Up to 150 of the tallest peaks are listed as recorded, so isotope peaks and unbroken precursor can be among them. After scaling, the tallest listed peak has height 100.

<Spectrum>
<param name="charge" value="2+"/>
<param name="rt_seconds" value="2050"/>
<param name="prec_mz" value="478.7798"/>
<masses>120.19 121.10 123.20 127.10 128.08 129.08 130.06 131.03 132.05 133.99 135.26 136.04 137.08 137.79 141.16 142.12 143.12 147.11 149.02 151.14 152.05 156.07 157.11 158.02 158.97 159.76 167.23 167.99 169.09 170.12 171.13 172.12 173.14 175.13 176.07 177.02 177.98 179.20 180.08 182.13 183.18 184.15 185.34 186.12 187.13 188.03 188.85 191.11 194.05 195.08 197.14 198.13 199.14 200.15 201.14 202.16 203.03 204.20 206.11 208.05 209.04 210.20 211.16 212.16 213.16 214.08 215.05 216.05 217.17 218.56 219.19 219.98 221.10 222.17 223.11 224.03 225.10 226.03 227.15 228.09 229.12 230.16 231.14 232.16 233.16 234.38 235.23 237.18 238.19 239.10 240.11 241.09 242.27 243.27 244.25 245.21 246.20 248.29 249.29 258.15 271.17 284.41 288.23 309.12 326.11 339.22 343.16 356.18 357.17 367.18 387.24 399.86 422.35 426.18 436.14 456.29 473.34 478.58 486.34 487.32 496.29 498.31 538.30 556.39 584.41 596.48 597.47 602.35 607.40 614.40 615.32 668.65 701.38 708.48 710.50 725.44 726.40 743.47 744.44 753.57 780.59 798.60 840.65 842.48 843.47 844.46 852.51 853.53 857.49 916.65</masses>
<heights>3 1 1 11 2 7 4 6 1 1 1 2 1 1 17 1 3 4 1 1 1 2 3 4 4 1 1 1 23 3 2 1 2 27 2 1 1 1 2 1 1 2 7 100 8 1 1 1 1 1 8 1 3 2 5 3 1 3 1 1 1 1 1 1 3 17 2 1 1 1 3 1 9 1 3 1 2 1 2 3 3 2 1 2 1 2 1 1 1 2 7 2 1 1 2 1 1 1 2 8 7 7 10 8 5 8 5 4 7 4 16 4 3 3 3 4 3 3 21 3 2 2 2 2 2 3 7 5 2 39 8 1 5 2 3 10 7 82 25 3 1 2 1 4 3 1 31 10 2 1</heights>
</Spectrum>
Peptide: NVEQVVIR
Chance of being right: 99%
Monoisotopic mass: 955.5451 Da; Precursor error: -0.0 ppm; Cleavages seen: 7 of 7; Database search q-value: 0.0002; Protein: phosphoserine phosphatase (serB, A0QRA0); Location: 39-46; Species: Mycolicibacterium smegmatis; Measured neutral mass: 955.545 Da; Residues whose order the peaks leave open: none
Labelled peaks: y1-H2O at 157.11, y1 at 175.13, a2 at 186.12, b2-NH3 at 197.14, b2 at 214.08, y2-NH3 at 271.17, y2 at 288.23, b3-NH3 at 326.11, b3 at 343.16, y3 at 387.24, y4 at 486.34, y4 isotope at 487.32, y5 at 614.40, y5 isotope at 615.32, y6-H2O at 725.44, y6 at 743.47, y6 isotope at 744.44, y7 at 842.48

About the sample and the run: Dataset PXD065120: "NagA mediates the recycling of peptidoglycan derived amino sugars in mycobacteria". Origin (species): Mycolicibacterium smegmatis. Recorded for this sample: material: whole cells; medium: Middlebrook 7H9; time: mid-exponential phase (OD600 0.8); genotype: nagA deletion mutant. Digestion of the proteins employed trypsin. Instrument | Orbitrap Fusion. Fragment tolerance: 0.5 m/z.